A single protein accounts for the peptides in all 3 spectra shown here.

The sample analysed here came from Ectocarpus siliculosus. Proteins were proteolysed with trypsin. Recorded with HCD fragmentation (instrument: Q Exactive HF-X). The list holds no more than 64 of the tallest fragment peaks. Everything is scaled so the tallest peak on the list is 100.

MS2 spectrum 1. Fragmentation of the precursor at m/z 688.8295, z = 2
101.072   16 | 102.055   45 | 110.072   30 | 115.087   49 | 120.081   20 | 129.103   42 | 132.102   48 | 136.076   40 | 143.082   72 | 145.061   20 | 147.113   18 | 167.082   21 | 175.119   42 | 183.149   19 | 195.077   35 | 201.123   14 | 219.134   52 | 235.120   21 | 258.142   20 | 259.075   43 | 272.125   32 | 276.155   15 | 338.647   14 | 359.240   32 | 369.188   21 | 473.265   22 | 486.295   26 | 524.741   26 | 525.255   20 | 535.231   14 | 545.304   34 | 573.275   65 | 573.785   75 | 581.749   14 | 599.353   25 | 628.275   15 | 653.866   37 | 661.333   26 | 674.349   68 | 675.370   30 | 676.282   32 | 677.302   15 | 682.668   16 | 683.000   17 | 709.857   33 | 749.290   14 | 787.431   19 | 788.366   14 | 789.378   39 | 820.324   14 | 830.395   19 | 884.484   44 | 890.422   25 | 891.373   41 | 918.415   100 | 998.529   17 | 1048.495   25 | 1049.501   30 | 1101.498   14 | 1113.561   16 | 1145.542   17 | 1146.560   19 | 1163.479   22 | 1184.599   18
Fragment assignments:
132.102  y(1)
219.134  y(2)
276.155  y(3)
486.295  y(5)
143.082  b(2)
272.125  b(3)
820.324  b(7)
891.373  b(8)
1101.498  b(10)
201.123  y(2)-H2O
258.142  y(3)-H2O
115.087  a(2)
102.055  imm. E
110.072  imm. H
136.076  imm. Y
Best match: AAEYM(ox)THAPLGSL
Estimated confidence: 99%

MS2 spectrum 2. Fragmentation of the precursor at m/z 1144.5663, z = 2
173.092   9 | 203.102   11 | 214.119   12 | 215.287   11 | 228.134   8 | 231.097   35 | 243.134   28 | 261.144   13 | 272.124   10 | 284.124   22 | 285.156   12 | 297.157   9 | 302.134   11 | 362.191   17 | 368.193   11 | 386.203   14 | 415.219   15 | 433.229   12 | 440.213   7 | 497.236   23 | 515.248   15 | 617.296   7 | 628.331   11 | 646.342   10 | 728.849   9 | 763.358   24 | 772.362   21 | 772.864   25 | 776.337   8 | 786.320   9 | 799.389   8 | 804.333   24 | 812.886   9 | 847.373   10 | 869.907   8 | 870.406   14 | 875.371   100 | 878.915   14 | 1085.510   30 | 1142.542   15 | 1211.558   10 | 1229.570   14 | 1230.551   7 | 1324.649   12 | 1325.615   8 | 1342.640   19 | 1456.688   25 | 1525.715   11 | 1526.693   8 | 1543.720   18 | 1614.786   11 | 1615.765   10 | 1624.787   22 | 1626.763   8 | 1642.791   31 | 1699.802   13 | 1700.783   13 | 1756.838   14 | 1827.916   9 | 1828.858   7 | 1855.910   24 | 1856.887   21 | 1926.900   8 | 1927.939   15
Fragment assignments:
261.144  y(2)
362.191  y(3)
433.229  y(4)
646.342  y(7)
272.124  b(3)
804.333  b(7)
875.371  b(8)
1085.510  b(10)
1142.542  b(11)
1229.570  b(12)
1342.640  b(13)
1456.688  b(14)
728.849  b(14)^2
1543.720  b(15)
772.362  b(15)^2
1642.791  b(16)
1699.802  b(17)
1756.838  b(18)
878.915  b(18)^2
1855.910  b(19)
243.134  y(2)-H2O
415.219  y(4)-H2O
628.331  y(7)-H2O
786.320  b(7)-H2O
1211.558  b(12)-H2O
1324.649  b(13)-H2O
1525.715  b(15)-H2O
1526.693  b(15)-NH3
763.358  b(15)-H2O^2
1624.787  b(16)-H2O
812.886  b(16)-H2O^2
869.907  b(18)-H2O^2
870.406  b(18)-NH3^2
776.337  a(7)
847.373  a(8)
1614.786  a(16)
1827.916  a(19)
173.092  internal AT
203.102  internal TE-CO
214.119  internal VGG
228.134  internal LN
231.097  internal TE
284.124  internal ATE-H2O
285.156  internal GGVA
302.134  internal ATE
772.864  b(15)^2 M+1
Best match: AAEYMTHAPLGSLNSVGGVATEI
Estimated confidence: 99%

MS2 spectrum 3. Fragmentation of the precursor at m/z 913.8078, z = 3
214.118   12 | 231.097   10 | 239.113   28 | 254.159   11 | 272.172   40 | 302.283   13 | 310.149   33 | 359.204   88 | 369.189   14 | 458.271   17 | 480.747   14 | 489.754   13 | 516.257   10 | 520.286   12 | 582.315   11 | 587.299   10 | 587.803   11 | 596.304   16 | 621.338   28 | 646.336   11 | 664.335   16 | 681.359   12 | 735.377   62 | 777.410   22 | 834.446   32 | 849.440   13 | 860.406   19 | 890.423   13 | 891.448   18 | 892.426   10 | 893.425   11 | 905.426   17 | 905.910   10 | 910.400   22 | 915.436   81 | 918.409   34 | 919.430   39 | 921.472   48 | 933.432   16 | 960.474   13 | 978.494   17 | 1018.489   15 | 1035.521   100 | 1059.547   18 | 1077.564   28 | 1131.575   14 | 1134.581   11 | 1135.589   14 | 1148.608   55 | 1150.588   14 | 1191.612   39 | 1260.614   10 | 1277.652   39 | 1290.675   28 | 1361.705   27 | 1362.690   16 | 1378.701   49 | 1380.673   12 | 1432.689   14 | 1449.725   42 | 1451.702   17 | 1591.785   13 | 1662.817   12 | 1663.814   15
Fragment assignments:
272.172  y(2)
359.204  y(3)
458.271  y(4)
621.338  y(5)
735.377  y(6)
834.446  y(7)
921.472  y(8)
1035.521  y(9)
1148.608  y(10)
1277.652  y(11)
1378.701  y(12)
1449.725  y(13)
1662.817  y(16)
239.113  b(2)
310.149  b(3)
520.286  b(5)
664.335  b(7)
777.410  b(8)
978.494  b(10)
489.754  b(10)^2
1077.564  b(11)
1134.581  b(12)
1191.612  b(13)
596.304  b(13)^2
1290.675  b(14)
1361.705  b(15)
681.359  b(15)^2
1591.785  b(17)
254.159  y(2)-H2O
1018.489  y(9)-NH3
1131.575  y(10)-NH3
1260.614  y(11)-NH3
1432.689  y(13)-NH3
646.336  b(7)-H2O
960.474  b(10)-H2O
480.747  b(10)-H2O^2
1059.547  b(11)-H2O
587.299  b(13)-H2O^2
587.803  b(13)-NH3^2
214.118  internal VN
231.097  internal TE
1135.589  b(12) M+1
1663.814  y(16) M+1
Best match: THAPLGSLNSVGGVATEINSVNYVSPR
Estimated confidence: 99%

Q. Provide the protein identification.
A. Photosystem II CP43 reaction center protein (psbC, D1J6Z5).

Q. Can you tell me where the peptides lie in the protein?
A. AAEYMTHAPLGSL (393-405), AAEYMTHAPLGSLNSVGGVATEI (393-415), THAPLGSLNSVGGVATEINSVNYVSPR (398-424).

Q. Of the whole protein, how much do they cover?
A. Coverage: 32 of 474 residues, 7%.